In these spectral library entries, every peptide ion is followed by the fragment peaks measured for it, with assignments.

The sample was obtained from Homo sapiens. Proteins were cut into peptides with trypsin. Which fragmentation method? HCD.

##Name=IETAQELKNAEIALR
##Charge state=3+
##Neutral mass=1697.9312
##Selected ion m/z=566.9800
m/e,I,Annotation
101.071,0.240,imm(Q)
102.055,0.292,imm(E)
110.072,0.517,
115.087,0.096,
120.081,0.614,
127.087,0.089,
129.066,0.094,
129.102,1.000,
130.065,0.078,
130.086,0.222,
136.076,0.615,
141.102,0.097,
143.118,0.112,
145.097,0.102,
147.113,0.253,
155.081,0.073,
157.133,0.072,
158.092,0.088,y1-NH3
159.092,0.111,
167.081,0.191,
169.097,0.075,
173.092,0.112,
173.128,0.071,
175.119,0.509,y1
183.149,0.086,
185.092,0.090,
193.097,0.074,
195.076,0.200,
197.128,0.118,
199.181,0.155,
200.103,0.110,
201.123,0.188,
207.112,0.109,
212.103,0.104,
213.086,0.158,
215.139,0.628,a2
226.118,0.073,
229.118,0.108,
238.119,0.089,
241.082,0.071,
242.185,0.071,
243.133,0.297,b2
258.108,0.158,
259.073,0.155,
266.114,0.070,
288.203,0.118,y2
294.181,0.075,
301.152,0.110,internal TAQ
329.147,0.074,internal AQE
357.250,0.076,
359.239,0.117,y3
429.249,0.067,
430.193,0.102,internal ETAQ
472.325,0.177,y4
601.369,0.112,y5
634.360,0.085,y11-NH3^2+
672.406,0.233,y6
728.909,0.115,y13^2+
786.446,0.471,y7
793.417,0.070,
898.430,0.100,
914.542,0.326,y8
1027.627,0.182,y9
1156.674,0.122,y10
END
Certainty: 0.90